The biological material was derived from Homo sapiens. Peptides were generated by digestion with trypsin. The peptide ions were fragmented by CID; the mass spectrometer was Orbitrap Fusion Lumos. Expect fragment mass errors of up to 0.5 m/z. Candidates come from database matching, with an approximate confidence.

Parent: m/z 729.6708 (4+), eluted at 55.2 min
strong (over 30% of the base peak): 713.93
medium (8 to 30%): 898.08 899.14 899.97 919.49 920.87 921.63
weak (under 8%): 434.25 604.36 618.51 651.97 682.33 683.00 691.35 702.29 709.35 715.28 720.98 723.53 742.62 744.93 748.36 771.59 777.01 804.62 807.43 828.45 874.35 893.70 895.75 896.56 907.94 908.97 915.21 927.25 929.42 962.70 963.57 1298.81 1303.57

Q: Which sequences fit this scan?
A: [+304.2071]-EAVSGPM[+15.9949]AGK[+304.2071]PFRPQSLSK[+304.2071] (prob. 0.99)

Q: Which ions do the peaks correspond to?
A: b3 = 604.36, y9^2+ = 682.33, y14^3+ = 723.53, y16^3+ = 771.59, b10^2+ = 777.01, y11^2+ = 927.25, y12^2+ = 962.70

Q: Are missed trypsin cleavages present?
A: No site was missed.

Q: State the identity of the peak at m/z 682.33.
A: You are looking at y9^2+ at m/z 682.33, which corresponds to the last 9 residues (PFRPQSLSK), charge 2+.